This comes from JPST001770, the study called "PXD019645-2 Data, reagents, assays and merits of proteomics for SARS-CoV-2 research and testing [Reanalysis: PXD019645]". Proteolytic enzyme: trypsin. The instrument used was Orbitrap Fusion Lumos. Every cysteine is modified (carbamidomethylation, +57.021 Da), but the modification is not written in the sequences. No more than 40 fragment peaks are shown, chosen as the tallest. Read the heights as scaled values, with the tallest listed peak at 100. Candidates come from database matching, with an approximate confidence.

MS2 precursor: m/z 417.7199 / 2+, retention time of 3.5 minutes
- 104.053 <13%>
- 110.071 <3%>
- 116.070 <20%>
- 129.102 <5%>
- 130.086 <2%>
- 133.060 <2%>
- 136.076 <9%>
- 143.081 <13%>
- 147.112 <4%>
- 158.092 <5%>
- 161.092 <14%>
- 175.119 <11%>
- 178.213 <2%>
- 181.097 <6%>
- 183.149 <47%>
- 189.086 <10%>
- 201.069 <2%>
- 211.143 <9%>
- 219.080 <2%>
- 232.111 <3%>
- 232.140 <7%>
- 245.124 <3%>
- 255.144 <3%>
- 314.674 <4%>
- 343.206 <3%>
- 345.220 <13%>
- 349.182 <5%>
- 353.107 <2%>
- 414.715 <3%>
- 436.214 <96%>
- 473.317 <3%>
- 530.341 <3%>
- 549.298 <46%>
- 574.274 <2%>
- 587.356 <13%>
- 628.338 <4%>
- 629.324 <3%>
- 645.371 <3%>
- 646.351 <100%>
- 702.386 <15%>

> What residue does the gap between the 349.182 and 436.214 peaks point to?
A residue mass of 87.032, that of serine (S), matches the observed gap of 87.032.

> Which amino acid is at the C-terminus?
Arginine, symbol R.

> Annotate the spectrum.
m/z 175.119: y_1 +R
m/z 349.182: y_3 +SS
m/z 436.214: y_4 +S
m/z 549.298: y_5 +I
m/z 646.351: y_6 +P
m/z 189.086: b_2 +ST
m/z 158.092: y_1-NH3
m/z 245.124: y_2-NH3
m/z 628.338: y_6-H2O
m/z 629.324: y_6-NH3
m/z 314.674: y_6-H2O^2+
m/z 161.092: a_2
m/z 183.149: int. PI-CO
m/z 211.143: int. PI

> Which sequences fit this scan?
1) STPISSSR	almost certain, 99%

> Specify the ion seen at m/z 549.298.
That peak, m/z 549.298, is y_5: the last 5 residues (ISSSR), charge 1+.

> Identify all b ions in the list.
b2.

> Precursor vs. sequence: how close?
Computed m/z 417.7194, giving +1.1 ppm error.

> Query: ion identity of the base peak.
m/z 646.351 is due to y_6, that is, the last 6 residues (PISSSR), charge 1+.